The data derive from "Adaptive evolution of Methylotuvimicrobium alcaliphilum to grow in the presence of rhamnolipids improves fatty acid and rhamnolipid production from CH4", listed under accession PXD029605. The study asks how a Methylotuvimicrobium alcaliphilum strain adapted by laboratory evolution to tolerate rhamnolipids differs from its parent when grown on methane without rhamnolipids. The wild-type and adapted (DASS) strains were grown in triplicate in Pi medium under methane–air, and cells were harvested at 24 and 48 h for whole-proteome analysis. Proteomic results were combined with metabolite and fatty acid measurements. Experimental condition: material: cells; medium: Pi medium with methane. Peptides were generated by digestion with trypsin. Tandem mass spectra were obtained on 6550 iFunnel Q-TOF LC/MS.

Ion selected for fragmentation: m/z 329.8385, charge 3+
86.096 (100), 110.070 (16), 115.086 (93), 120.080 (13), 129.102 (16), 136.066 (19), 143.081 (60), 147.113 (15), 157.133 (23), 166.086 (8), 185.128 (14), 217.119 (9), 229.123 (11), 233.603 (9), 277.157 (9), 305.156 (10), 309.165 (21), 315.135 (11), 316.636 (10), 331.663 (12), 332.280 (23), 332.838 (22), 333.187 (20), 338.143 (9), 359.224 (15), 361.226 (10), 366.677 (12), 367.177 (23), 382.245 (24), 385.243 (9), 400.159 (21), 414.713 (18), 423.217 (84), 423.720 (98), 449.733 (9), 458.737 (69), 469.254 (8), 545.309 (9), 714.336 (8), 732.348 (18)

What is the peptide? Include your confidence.
AAIDHFWK
Estimated confidence: confident

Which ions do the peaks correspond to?
mz,ion
147.11,y1
333.19,y2
309.17,y4++
732.35,y5
366.68,y5++
423.22,y6++
458.74,y7++
143.08,b2
129.10,y1-H2O
714.34,y5-H2O
414.71,y6-NH3++
449.73,y7-H2O++
115.09,a2
157.13,int. AI-CO
185.13,int. AI
400.16,int. DHF
86.10,L/I immonium
110.07,H immonium
120.08,F immonium

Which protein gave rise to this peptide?
Diaminobutyrate--2-oxoglutarate transaminase (ectB, G4T4A3), residues 306 to 313.

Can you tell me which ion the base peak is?
The annotation at m/z 86.096 is L/I immonium, which stands for the immonium ion of leucine or isoleucine.